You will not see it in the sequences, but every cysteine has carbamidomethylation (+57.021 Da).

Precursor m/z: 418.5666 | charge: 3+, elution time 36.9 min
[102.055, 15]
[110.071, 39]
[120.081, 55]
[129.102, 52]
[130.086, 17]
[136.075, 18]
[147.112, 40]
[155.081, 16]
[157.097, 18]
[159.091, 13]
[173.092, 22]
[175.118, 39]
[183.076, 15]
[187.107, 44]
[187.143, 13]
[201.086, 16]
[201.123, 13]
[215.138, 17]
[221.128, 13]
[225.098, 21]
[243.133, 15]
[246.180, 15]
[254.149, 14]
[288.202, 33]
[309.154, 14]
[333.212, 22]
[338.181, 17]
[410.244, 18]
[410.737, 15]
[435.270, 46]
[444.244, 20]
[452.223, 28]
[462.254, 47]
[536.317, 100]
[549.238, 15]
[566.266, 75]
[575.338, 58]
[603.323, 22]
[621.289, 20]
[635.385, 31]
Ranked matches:
1. HSLNNLIESVK: secure
PTMs: none | Elemental formula: C54H92N16O18 | Calculated mass: 1252.6776 Da | Share of listed intensity explained: 43% | Source protein: 60S ribosomal protein L7a (LOC116298215, A0A6P8I3M9) | Measured neutral mass: 1252.678 Da | Residues the ladder does not order: H1-S2
Ions assigned:
mz,ion
102.055,imm E
110.071,imm H
129.102,y1-H2O
130.086,y1-NH3
147.112,y1
225.098,b2
246.180,y2
333.212,y3
338.181,b3
444.244,y4-H2O
452.223,b4
462.254,y4
549.238,b5-NH3
566.266,b5
575.338,y5

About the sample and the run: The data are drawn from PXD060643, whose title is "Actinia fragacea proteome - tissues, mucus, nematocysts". The sample is from Actinia fragacea. Conditions of this sample: material: nematocysts; extract: SDT buffer protein extract, trypsin digest. The enzyme used for digestion was trypsin. The experiment used Q Exactive HF as its mass spectrometer.